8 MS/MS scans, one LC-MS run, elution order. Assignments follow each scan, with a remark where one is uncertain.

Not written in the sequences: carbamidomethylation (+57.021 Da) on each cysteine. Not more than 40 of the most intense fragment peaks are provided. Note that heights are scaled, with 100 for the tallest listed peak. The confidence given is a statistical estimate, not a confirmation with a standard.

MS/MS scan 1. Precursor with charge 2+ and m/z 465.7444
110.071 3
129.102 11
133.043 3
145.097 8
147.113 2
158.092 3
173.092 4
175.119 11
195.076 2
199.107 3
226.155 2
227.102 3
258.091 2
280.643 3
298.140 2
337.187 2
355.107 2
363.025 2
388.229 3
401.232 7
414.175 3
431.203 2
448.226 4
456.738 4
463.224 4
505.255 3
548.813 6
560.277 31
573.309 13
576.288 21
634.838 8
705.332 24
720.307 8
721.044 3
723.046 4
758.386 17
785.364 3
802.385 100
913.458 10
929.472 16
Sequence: KPEACAVR - 0.99
PTMs: only the fixed ones | Calculated monoisotopic mass: 929.4753 Da | Residues the ladder does not order: C5-V7
Ions assigned:
110.071 3 n/a
129.102 11 n/a
133.043 3 imm C(cam)
145.097 8 n/a
147.113 2 n/a
158.092 3 y1-NH3
173.092 4 n/a
175.119 11 y1
195.076 2 n/a
199.107 3 internal PE-CO
226.155 2 b2
227.102 3 internal PE
258.091 2 n/a
280.643 3 n/a
298.140 2 internal PEA
337.187 2 b3-H2O
355.107 2 n/a
363.025 2 n/a
388.229 3 n/a
401.232 7 n/a
414.175 3 n/a
431.203 2 n/a
448.226 4 n/a
456.738 4 p-H2O^2
463.224 4 n/a
505.255 3 y4
548.813 6 n/a
560.277 31 n/a
573.309 13 n/a
576.288 21 y5
634.838 8 n/a
705.332 24 y6
720.307 8 n/a
721.044 3 n/a
723.046 4 n/a
758.386 17 n/a
785.364 3 y7-NH3
802.385 100 y7
913.458 10 n/a
929.472 16 n/a

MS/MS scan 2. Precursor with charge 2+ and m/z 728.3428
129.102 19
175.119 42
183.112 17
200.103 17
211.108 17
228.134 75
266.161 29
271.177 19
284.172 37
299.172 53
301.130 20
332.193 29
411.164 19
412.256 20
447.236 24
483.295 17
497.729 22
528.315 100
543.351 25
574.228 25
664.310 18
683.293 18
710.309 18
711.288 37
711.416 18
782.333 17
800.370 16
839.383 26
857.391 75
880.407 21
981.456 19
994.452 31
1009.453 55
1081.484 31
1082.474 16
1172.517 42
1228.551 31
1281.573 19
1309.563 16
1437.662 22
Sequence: LNFSHGSHEYHK - 0.99
PTMs: none | Calculated monoisotopic mass: 1454.6691 Da | Residues the ladder does not order: L1-N2, S7-H8
Ions assigned:
129.102 19 y1-H2O
175.119 42 n/a
183.112 17 n/a
200.103 17 n/a
211.108 17 b2-NH3
228.134 75 b2
266.161 29 y2-H2O
271.177 19 n/a
284.172 37 y2
299.172 53 n/a
301.130 20 internal YH
332.193 29 n/a
411.164 19 internal GSHE
412.256 20 n/a
447.236 24 y3
483.295 17 n/a
497.729 22 y8^2
528.315 100 n/a
543.351 25 n/a
574.228 25 n/a
664.310 18 n/a
683.293 18 n/a
710.309 18 n/a
711.288 37 n/a
711.416 18 n/a
782.333 17 n/a
800.370 16 y6
839.383 26 y7-H2O
857.391 75 y7
880.407 21 b8
981.456 19 a9
994.452 31 y8
1009.453 55 b9
1081.484 31 y9
1082.474 16 n/a
1172.517 42 b10
1228.551 31 y10
1281.573 19 a11
1309.563 16 b11
1437.662 22 n/a

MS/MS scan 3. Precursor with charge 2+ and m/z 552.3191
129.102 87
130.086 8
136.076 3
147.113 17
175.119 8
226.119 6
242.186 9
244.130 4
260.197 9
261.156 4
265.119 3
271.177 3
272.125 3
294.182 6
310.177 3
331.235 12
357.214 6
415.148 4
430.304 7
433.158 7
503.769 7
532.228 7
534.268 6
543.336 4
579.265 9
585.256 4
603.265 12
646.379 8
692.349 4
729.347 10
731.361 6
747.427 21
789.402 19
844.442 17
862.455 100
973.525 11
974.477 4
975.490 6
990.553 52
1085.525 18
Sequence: LKDTSEVALK - 0.99
PTMs: none | Calculated monoisotopic mass: 1102.6234 Da | Residues the ladder does not order: S5-E6
Ions assigned:
129.102 87 y1-H2O
130.086 8 y1-NH3
136.076 3 n/a
147.113 17 y1
175.119 8 n/a
226.119 6 n/a
242.186 9 b2
244.130 4 internal KD
260.197 9 y2
261.156 4 n/a
265.119 3 n/a
271.177 3 n/a
272.125 3 n/a
294.182 6 n/a
310.177 3 n/a
331.235 12 y3
357.214 6 b3
415.148 4 n/a
430.304 7 y4
433.158 7 internal DTSE
503.769 7 n/a
532.228 7 n/a
534.268 6 n/a
543.336 4 n/a
579.265 9 n/a
585.256 4 n/a
603.265 12 n/a
646.379 8 y6
692.349 4 n/a
729.347 10 n/a
731.361 6 n/a
747.427 21 y7
789.402 19 n/a
844.442 17 b8
862.455 100 y8
973.525 11 y9-NH3
974.477 4 n/a
975.490 6 n/a
990.553 52 y9
1085.525 18 n/a

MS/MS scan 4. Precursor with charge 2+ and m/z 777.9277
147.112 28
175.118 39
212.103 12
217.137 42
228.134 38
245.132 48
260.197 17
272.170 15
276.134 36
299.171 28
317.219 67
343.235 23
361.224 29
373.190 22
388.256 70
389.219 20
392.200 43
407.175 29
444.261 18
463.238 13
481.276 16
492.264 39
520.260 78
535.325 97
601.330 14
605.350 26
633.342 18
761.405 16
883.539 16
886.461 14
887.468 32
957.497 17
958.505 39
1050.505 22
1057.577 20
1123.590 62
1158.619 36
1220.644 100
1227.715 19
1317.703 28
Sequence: AGVAVTVAGVEGSNPVK - 0.90
PTMs: none | Calculated monoisotopic mass: 1553.8413 Da | Residues the ladder does not order: A1-V3, V5-V7, G9-E11, G12-N14, P15-V16
Ions assigned:
147.112 28 y1
175.118 39 n/a
212.103 12 n/a
217.137 42 n/a
228.134 38 b3
245.132 48 n/a
260.197 17 n/a
272.170 15 n/a
276.134 36 n/a
299.171 28 b4
317.219 67 n/a
343.235 23 y3
361.224 29 n/a
373.190 22 n/a
388.256 70 n/a
389.219 20 n/a
392.200 43 n/a
407.175 29 n/a
444.261 18 n/a
463.238 13 n/a
481.276 16 b6-H2O
492.264 39 n/a
520.260 78 n/a
535.325 97 n/a
601.330 14 y6
605.350 26 n/a
633.342 18 n/a
761.405 16 n/a
883.539 16 n/a
886.461 14 y9
887.468 32 n/a
957.497 17 y10
958.505 39 n/a
1050.505 22 n/a
1057.577 20 n/a
1123.590 62 n/a
1158.619 36 n/a
1220.644 100 n/a
1227.715 19 n/a
1317.703 28 n/a

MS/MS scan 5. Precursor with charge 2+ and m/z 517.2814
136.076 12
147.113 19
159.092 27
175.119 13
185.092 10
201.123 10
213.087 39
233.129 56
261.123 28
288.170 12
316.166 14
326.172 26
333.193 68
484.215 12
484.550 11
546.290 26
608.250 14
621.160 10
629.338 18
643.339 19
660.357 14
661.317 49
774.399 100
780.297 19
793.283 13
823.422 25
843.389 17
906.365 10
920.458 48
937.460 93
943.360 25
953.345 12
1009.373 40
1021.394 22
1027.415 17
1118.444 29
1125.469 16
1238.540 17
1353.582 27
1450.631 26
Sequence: LPYLEVDGK - 0.90
PTMs: none | Calculated monoisotopic mass: 1032.5492 Da | Residues the ladder does not order: L4-G8
Ions assigned:
136.076 12 imm Y
147.113 19 y1
159.092 27 n/a
175.119 13 n/a
185.092 10 n/a
201.123 10 n/a
213.087 39 n/a
233.129 56 n/a
261.123 28 n/a
288.170 12 n/a
316.166 14 n/a
326.172 26 n/a
333.193 68 n/a
484.215 12 n/a
484.550 11 n/a
546.290 26 n/a
608.250 14 n/a
621.160 10 n/a
629.338 18 n/a
643.339 19 y6-NH3
660.357 14 y6
661.317 49 n/a
774.399 100 n/a
780.297 19 n/a
793.283 13 n/a
823.422 25 y7
843.389 17 n/a
906.365 10 n/a
920.458 48 y8
937.460 93 n/a
943.360 25 n/a
953.345 12 n/a
1009.373 40 n/a
1021.394 22 n/a
1027.415 17 n/a
1118.444 29 n/a
1125.469 16 n/a
1238.540 17 n/a
1353.582 27 n/a
1450.631 26 n/a

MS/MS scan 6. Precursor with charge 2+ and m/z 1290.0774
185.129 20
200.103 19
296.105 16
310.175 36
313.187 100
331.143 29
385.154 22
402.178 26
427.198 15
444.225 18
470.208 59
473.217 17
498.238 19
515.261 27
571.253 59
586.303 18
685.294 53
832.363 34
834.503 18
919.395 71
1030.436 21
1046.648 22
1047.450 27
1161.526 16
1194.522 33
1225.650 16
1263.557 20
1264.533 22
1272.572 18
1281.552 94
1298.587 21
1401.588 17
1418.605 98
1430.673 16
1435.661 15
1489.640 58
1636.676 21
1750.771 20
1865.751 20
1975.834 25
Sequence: LAQMAAQDNFAHSFQSFNTCYK - 0.99
PTMs: only the fixed ones | Calculated monoisotopic mass: 2578.1369 Da | From protein: Mitochondrial-processing peptidase subunit beta (g.26414, A0A1B6GLP2) | Position in protein: 321-342 | Residues the ladder does not order: L1-A2, Q7-D8, N9-F10, Y21-K22
Ions assigned:
185.129 20 b2
200.103 19 internal AQ
296.105 16 n/a
310.175 36 y2
313.187 100 b3
331.143 29 internal AQM
385.154 22 n/a
402.178 26 internal AQMA
427.198 15 b4-NH3
444.225 18 b4
470.208 59 y3
473.217 17 n/a
498.238 19 b5-NH3
515.261 27 b5
571.253 59 y4
586.303 18 b6
685.294 53 y5
832.363 34 y6
834.503 18 n/a
919.395 71 y7
1030.436 21 y8-NH3
1046.648 22 n/a
1047.450 27 y8
1161.526 16 b11
1194.522 33 y9
1225.650 16 n/a
1263.557 20 y10-H2O
1264.533 22 y10-NH3
1272.572 18 n/a
1281.552 94 y10
1298.587 21 b12
1401.588 17 y11-NH3
1418.605 98 y11
1430.673 16 n/a
1435.661 15 n/a
1489.640 58 y12
1636.676 21 n/a
1750.771 20 y14
1865.751 20 n/a
1975.834 25 y16-H2O

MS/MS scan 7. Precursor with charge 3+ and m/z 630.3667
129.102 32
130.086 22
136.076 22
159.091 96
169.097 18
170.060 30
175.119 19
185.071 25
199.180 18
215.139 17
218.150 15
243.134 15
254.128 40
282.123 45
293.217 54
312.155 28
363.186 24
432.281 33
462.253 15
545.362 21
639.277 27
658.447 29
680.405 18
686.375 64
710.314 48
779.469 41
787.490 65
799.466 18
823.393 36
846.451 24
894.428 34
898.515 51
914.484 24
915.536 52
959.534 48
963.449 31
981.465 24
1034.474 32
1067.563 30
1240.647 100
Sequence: KGINLPGVPVDLPAITER - 0.90
PTMs: none | Calculated monoisotopic mass: 1888.0782 Da | From protein: Pyruvate kinase (g.25095, A0A1B6G1K6) | Position in protein: 257-274 | Residues the ladder does not order: K1-G7, P9-V10, P13-E17
Ions assigned:
129.102 32 n/a
130.086 22 n/a
136.076 22 n/a
159.091 96 n/a
169.097 18 b2-NH3
170.060 30 n/a
175.119 19 y1
185.071 25 n/a
199.180 18 n/a
215.139 17 n/a
218.150 15 n/a
243.134 15 n/a
254.128 40 n/a
282.123 45 n/a
293.217 54 n/a
312.155 28 n/a
363.186 24 n/a
432.281 33 n/a
462.253 15 n/a
545.362 21 n/a
639.277 27 n/a
658.447 29 n/a
680.405 18 b7
686.375 64 y6
710.314 48 n/a
779.469 41 b8
787.490 65 n/a
799.466 18 y7
823.393 36 n/a
846.451 24 n/a
894.428 34 n/a
898.515 51 n/a
914.484 24 y8
915.536 52 n/a
959.534 48 n/a
963.449 31 n/a
981.465 24 n/a
1034.474 32 n/a
1067.563 30 n/a
1240.647 100 n/a
Probable co-eluting peptide: ASWQEIITLAK, charge 2, m/z 630.35; its peaks: y2 218.150 | y4 432.281 | y5 545.362 | y6 658.447 | y7 787.490

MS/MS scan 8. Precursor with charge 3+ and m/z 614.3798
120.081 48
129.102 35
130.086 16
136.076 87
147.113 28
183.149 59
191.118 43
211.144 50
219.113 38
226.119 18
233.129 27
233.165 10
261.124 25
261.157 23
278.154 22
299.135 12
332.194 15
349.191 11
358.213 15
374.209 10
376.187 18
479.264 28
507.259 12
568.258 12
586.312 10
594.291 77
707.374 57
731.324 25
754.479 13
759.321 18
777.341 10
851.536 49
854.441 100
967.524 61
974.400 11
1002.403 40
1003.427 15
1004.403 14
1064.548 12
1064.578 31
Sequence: TQPLLPVQLPPAVIQVK - 0.60; or something else - 0.40
Ions assigned:
120.081 48 n/a
129.102 35 y1-H2O
130.086 16 y1-NH3
136.076 87 n/a
147.113 28 y1
183.149 59 n/a
191.118 43 n/a
211.144 50 n/a
219.113 38 n/a
226.119 18 n/a
233.129 27 n/a
233.165 10 n/a
261.124 25 n/a
261.157 23 n/a
278.154 22 n/a
299.135 12 n/a
332.194 15 n/a
349.191 11 n/a
358.213 15 n/a
374.209 10 n/a
376.187 18 n/a
479.264 28 n/a
507.259 12 n/a
568.258 12 n/a
586.312 10 n/a
594.291 77 n/a
707.374 57 n/a
731.324 25 n/a
754.479 13 y7
759.321 18 n/a
777.341 10 n/a
851.536 49 y8
854.441 100 n/a
967.524 61 n/a
974.400 11 n/a
1002.403 40 n/a
1003.427 15 n/a
1004.403 14 n/a
1064.548 12 n/a
1064.578 31 n/a
Probable co-eluting peptide: YPLFLDFANK, charge 2, m/z 614.32; its peaks: b2 261.124 | y2 261.157 | y3 332.194 | b3 374.209 | y4 479.264 | y5 594.291 | y6 707.374 | y7 854.441 | y8 967.524 | y9 1064.578

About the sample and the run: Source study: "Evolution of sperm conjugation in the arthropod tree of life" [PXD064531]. Sample details: organism: Cuerna striata; material: spermatostyles (pooled from several males); extract: SDS-PAGE gel slice, in-gel tryptic digest; fraction: gel slice 2. Enzyme: trypsin. Recorded on Orbitrap Fusion Lumos.